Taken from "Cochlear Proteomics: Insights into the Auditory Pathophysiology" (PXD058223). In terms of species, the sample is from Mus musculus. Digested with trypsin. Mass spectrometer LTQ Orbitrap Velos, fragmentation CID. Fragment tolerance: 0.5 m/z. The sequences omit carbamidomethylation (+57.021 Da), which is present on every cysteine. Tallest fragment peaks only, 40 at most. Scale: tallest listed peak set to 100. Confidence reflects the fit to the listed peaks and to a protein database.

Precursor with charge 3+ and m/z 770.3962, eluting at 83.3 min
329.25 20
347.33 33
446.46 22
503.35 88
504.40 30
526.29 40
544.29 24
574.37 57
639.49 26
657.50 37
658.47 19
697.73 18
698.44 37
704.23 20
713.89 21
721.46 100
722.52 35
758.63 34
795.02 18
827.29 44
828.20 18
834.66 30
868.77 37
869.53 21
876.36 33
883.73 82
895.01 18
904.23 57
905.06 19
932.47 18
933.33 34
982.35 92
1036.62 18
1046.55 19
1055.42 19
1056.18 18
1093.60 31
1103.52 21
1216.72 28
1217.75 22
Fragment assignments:
y3-H2O or b6++ 329.25
y3 347.33
y4 446.46
y5 503.35
y5 iso1 504.40
b5 544.29
y6 574.37
b6-H2O 639.49
b6 657.50
b6 iso1 658.47
y7 721.46
y7 iso1 722.52
b15++ 795.02
y16++ 827.29
y8 834.66
b16++ 868.77
y17++ 883.73
b17-H2O++ 895.01
b17++ 904.23
b18++ or y9-NH3 932.47
y18++ 933.33
b19++ 982.35
y10 1036.62
b20++ 1046.55
y20++ 1055.42
y11 1093.60
b10 1103.52
b11 1216.72
b11 iso1 1217.75
Leading candidate: EAPFVLETSEIGSDLFAGVEAK, 90%
Modified residues: none
Elemental formula: C104H161N23O36
Calculated monoisotopic mass: 2308.1475 Da
Share of listed intensity explained: 79%
Cleavages seen: 14 of 21
Protein match: Beta-tectorin (Tectb, O08524)
Organism: Mus musculus
Observed mass: 2308.167 Da